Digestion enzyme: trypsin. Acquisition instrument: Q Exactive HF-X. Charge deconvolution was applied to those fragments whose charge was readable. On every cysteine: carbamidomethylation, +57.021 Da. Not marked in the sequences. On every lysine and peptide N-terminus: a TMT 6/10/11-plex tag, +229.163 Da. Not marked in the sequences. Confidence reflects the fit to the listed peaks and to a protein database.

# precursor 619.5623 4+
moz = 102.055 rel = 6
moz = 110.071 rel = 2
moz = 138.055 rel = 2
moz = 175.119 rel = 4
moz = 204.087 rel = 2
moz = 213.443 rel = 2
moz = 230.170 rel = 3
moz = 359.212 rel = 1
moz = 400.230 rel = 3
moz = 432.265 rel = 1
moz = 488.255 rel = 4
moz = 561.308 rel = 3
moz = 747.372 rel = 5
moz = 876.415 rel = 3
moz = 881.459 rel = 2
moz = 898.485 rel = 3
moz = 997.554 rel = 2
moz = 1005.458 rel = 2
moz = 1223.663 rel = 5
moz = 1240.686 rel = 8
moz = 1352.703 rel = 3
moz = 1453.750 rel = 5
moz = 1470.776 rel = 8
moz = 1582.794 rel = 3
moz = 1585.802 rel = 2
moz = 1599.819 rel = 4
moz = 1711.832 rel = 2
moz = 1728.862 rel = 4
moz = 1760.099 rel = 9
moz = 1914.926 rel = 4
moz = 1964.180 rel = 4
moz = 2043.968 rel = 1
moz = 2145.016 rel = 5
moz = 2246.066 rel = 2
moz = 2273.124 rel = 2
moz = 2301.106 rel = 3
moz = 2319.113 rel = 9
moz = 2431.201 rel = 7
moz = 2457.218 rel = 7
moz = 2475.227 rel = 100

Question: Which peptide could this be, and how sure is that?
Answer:
#1 TTEGEEETESRVPGSTRPQR [99%]

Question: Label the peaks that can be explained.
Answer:
102.055: imm E
175.119: y(1)
230.170: whole tag
400.230: y(3)
432.265: b(2)
561.308: b(3)
747.372: b(5)
876.415: b(6)
881.459: y(8)-NH3
898.485: y(8)
997.554: y(9)
1005.458: b(7)
1223.663: y(11)-NH3
1240.686: y(11)
1352.703: y(12)-NH3
1453.750: y(13)-NH3
1470.776: y(13)
1582.794: y(14)-NH3
1599.819: y(14)
1711.832: y(15)-NH3
1728.862: y(15)
1914.926: y(17)
2043.968: y(18)
2145.016: y(19)
2273.124: a(19)
2301.106: b(19)
2475.227: precursor

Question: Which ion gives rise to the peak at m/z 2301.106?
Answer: The peak at m/z 2301.106 belongs to b(19), i.e. the first 19 residues (TTEGEEETESRVPGSTRPQ), charge 1+.

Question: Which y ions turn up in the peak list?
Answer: y1, y3, y8, y9, y11, y13, y14, y15, y17, y18 and y19.

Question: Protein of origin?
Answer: Nesprin-2 (SYNE2, Q8WXH0), residues 6807 to 6826.

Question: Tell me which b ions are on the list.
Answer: b2, b3, b5, b6, b7 and b19.